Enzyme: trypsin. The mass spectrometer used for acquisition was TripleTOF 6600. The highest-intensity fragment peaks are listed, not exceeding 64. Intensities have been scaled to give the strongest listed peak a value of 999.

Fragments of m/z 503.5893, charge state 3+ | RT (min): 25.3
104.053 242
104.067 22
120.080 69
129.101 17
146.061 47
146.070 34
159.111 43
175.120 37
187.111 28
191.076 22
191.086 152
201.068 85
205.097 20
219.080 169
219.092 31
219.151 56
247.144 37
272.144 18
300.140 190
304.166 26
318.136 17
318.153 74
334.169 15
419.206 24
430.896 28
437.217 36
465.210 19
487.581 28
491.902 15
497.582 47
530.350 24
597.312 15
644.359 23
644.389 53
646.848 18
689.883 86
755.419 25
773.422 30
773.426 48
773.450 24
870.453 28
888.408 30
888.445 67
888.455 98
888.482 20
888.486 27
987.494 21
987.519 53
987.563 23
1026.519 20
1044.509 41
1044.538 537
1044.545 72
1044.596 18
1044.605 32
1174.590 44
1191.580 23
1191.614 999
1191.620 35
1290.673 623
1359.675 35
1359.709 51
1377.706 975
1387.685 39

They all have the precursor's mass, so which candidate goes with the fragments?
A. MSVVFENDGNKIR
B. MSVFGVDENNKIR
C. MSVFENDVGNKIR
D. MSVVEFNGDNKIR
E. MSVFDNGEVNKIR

Answer: B

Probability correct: 0.99
Peak assignments: 104.053 imm M, 120.080 imm F, 175.120 y1, 191.086 a2, 201.068 b2-H2O, 205.097 int(FG), 219.080 b2, 219.151 int(VF-CO), 247.144 int(VF), 300.140 b3-H2O, 304.166 int(VFG), 318.153 b3, 430.896 y11+++, 465.210 b4, 497.582 parent-H2O+++, 530.350 y4, 644.389 y5, 755.419 y6-H2O, 773.426 y6, 870.453 y7-H2O, 888.455 y7, 987.519 y8, 1026.519 y9-H2O, 1044.545 y9, 1174.590 y10-NH3, 1191.614 y10, 1290.673 y11, 1359.709 y12-H2O, 1377.706 y12